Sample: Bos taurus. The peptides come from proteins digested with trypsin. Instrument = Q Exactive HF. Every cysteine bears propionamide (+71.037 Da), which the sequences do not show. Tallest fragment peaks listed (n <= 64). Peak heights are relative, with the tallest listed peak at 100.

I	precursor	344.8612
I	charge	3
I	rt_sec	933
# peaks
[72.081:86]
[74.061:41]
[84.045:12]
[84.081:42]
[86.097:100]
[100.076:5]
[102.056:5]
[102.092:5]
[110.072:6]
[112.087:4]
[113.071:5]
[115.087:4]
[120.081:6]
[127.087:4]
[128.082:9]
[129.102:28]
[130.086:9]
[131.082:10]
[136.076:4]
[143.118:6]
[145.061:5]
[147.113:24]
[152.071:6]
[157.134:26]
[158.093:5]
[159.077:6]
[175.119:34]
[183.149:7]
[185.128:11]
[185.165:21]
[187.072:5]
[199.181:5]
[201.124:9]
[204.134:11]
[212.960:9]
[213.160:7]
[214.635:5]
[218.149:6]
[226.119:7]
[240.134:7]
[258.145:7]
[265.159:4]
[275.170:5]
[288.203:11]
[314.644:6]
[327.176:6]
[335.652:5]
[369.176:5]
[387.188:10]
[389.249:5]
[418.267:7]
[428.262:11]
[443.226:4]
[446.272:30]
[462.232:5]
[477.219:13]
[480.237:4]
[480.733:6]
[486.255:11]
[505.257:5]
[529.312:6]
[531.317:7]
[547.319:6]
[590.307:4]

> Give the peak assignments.
72.081 (imm(V)); 74.061 (imm(T)); 84.045 (imm(E-H2O)); 84.081 (imm(K-NH3)); 86.097 (imm(L/I)); 102.056 (imm(E)); 112.087 (imm(R-NH3)); 131.082 (internal-TG-CO); 158.093 (y1-NH3); 159.077 (internal-TG); 175.119 (y1); 201.124 (internal-VT); 214.635 (y4-H2O(2+)); 240.134 (b2-H2O); 258.145 (b2); 265.159 (y5-H2O(2+)); 288.203 (y2); 369.176 (b3-H2O); 387.188 (b3); 389.249 (y3); 428.262 (y4-H2O); 446.272 (y4); 486.255 (b4); 529.312 (y5-H2O); 547.319 (y5)

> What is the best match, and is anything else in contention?
KEEVTGTLR, 0.99

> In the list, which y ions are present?
y1, y2, y3, y4 and y5.